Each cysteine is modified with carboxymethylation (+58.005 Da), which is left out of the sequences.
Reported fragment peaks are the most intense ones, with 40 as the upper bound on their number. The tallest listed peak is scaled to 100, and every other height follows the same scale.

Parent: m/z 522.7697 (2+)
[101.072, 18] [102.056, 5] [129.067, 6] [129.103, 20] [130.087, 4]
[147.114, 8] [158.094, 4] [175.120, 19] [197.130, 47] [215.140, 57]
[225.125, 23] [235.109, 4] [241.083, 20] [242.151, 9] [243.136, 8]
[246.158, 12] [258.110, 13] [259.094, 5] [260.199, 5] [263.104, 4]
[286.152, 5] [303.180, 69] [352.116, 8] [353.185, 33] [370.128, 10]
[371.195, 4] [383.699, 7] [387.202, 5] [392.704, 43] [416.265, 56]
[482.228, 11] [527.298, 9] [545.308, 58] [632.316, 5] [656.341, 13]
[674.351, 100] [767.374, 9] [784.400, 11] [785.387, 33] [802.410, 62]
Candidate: ELQEELGAR (very high, 99%)
Molecular formula: C43H73N13O17
Calculated monoisotopic mass: 1043.5247 Da
Precursor error: +0.1 ppm
Share of listed intensity explained: 84%
Cleavages seen: 7 of 8
Identified fragments:
[101.072, 18][imm Q] [102.056, 5][a1] [129.067, 6][internal GA] [129.103, 20][?] [130.087, 4][?]
[147.114, 8][?] [158.094, 4][y1-NH3] [175.120, 19][y1] [197.130, 47][?] [215.140, 57][a2]
[225.125, 23][b2-H2O] [235.109, 4][?] [241.083, 20][internal EE-H2O] [242.151, 9][internal LQ] [243.136, 8][b2]
[246.158, 12][y2] [258.110, 13][internal QE] [259.094, 5][internal EE] [260.199, 5][?] [263.104, 4][?]
[286.152, 5][y3-NH3] [303.180, 69][y3] [352.116, 8][?] [353.185, 33][b3-H2O] [370.128, 10][?]
[371.195, 4][b3] [383.699, 7][?] [387.202, 5][?] [392.704, 43][y7-H2O 2+] [416.265, 56][y4]
[482.228, 11][b4-H2O] [527.298, 9][y5-H2O] [545.308, 58][y5] [632.316, 5][?] [656.341, 13][y6-H2O]
[674.351, 100][y6] [767.374, 9][?] [784.400, 11][y7-H2O] [785.387, 33][y7-NH3] [802.410, 62][y7]

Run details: The origin of the sample is Sus scrofa. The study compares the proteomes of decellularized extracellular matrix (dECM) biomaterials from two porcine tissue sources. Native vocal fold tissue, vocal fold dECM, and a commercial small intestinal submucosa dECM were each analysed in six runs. Conditions of this sample: material: vocal fold; treatment: decellularized. Protein cleavage by trypsin. The instrument was Orbitrap Fusion.